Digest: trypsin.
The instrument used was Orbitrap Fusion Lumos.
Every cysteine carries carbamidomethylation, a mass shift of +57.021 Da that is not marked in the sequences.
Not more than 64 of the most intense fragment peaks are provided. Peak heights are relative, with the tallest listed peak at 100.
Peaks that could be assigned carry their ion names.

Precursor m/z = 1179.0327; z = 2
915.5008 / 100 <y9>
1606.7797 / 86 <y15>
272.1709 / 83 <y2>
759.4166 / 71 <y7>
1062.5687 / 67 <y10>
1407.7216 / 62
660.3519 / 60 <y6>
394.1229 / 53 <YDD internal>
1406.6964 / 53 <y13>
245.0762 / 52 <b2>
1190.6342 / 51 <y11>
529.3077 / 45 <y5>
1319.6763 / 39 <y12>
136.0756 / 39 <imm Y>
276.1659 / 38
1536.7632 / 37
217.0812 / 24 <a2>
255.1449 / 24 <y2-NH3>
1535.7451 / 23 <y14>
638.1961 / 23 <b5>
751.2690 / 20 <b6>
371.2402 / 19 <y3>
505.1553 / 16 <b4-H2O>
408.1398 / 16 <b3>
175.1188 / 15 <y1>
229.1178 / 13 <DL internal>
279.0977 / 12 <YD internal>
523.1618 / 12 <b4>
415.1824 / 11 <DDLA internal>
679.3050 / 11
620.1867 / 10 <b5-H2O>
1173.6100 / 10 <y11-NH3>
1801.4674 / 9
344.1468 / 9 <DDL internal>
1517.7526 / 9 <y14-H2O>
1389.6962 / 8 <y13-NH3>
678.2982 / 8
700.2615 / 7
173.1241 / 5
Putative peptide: DEYDDLAESEQFGVVMGTVPR - 0.99
PTMs: none
Monoisotopic mass: 2356.0529 Da
Precursor mass error: -0.9 ppm
Backbone bonds with an ion: 17 of 20
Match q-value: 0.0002
Order not fixed by the main ion series: D1-E2, G13-V14, G17-T18